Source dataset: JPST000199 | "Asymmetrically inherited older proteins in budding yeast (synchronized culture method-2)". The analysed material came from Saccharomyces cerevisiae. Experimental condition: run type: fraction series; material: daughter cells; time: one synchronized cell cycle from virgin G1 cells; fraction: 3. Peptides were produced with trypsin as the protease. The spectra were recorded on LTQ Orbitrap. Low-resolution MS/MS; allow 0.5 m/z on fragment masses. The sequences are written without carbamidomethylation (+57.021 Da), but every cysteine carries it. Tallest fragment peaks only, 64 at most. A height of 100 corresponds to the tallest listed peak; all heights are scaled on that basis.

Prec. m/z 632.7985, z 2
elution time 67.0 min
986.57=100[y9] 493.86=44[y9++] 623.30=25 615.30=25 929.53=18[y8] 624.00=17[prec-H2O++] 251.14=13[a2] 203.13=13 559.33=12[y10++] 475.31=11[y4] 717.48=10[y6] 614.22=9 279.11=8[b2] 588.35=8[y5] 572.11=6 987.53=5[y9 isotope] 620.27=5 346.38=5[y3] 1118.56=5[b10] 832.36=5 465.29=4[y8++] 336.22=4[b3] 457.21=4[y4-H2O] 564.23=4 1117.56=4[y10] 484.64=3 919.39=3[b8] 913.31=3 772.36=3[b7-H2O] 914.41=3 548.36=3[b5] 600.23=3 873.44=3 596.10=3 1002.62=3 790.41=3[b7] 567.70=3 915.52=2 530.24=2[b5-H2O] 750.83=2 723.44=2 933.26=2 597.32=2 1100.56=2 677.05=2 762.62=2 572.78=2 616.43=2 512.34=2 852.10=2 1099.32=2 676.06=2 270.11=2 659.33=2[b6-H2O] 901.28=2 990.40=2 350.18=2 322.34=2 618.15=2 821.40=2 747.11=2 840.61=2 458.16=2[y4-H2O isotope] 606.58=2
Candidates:
  FMGPDEIEAQK [almost certain, 99%]
Mods: none
Bond coverage: 8 of 10
Species: Saccharomyces cerevisiae